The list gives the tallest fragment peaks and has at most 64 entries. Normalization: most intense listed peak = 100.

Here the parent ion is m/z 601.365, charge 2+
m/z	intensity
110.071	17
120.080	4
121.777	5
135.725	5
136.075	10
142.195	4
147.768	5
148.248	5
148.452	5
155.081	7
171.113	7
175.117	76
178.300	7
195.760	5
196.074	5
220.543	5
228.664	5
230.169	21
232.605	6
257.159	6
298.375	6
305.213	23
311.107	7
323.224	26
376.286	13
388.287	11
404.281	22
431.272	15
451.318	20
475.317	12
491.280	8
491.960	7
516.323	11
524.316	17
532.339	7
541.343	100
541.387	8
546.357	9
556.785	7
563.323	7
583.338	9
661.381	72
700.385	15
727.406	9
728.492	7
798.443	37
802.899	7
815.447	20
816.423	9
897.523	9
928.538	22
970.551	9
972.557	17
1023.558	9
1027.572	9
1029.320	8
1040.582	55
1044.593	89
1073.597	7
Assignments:
175.12 → y1
541.34 → y5
727.41 → y7
798.44 → y8
404.28 → b1
475.32 → b2
532.34 → b3
661.38 → b4
815.45 → b6
928.54 → b7
257.16 → y2-NH3
524.32 → y5-NH3
376.29 → a1
155.08 → int(PG)
171.11 → int(GL)
305.21 → intact tag
Putative peptide: [+304.2071]-VAGEPGLVR [almost certain]
Calculated mass: 1200.7151 Da
Share of listed intensity explained: 47%
Bonds covered: 7 of 8
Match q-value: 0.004
Protein's organism: Mus musculus

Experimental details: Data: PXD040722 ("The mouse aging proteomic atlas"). The origin of the sample is Mus musculus. Enzymatic digestion was performed using trypsin. Recorded on Orbitrap Fusion Lumos.